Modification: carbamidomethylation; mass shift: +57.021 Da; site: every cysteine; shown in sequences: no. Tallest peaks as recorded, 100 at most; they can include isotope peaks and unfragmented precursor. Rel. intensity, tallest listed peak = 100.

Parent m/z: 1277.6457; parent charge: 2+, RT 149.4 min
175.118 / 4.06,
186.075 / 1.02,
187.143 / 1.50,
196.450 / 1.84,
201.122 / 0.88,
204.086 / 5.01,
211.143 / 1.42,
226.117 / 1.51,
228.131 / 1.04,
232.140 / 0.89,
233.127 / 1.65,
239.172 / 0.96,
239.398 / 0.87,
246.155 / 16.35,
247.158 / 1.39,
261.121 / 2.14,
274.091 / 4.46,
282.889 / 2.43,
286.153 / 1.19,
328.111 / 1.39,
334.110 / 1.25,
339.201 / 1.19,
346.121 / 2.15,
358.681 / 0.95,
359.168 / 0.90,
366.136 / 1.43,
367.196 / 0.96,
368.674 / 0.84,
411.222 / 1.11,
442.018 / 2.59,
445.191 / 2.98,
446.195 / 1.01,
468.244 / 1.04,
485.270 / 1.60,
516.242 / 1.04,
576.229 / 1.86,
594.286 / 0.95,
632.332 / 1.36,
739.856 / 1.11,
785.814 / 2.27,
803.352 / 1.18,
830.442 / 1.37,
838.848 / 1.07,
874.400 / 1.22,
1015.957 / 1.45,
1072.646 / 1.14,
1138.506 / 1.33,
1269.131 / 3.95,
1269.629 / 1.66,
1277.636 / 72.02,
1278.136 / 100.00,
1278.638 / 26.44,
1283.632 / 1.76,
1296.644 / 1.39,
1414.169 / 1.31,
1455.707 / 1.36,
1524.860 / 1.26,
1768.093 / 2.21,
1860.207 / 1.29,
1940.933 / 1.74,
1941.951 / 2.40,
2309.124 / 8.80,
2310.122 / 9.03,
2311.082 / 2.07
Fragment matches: [(1278.136, "p^2+ 13C"), (1277.636, "p^2+"), (1278.638, "p^2+ 13C2"), (246.155, "y2"), (2310.122, "b21 13C"), (2309.124, "b21"), (175.118, "y1"), (1269.131, "p-17^2+"), (445.191, "b4"), (346.121, "b3"), (576.229, "b5"), (1283.632, "y11"), (1269.629, "p-17^2+ 13C"), (247.158, "y2 13C"), (328.111, "b3-18"), (874.400, "b8"), (803.352, "b7"), (446.195, "b4 13C")]
Candidate sequences:
1. [Acetyl]-SSEVMNIAALGRPFTLGMLYDAR (confidence 0.90)
Mods: acetylation on the N-terminus | Calculated mass: 2553.2720 Da | Bonds covered: 8 of 22 | Measured neutral mass: 2553.277 Da | Order taken from the database: S1-E3, N6-I7, A9-R12, P13-D21

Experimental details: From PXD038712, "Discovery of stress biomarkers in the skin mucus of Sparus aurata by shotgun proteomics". Species of origin: Sparus aurata. enzyme=trypsin. The instrument was Q Exactive.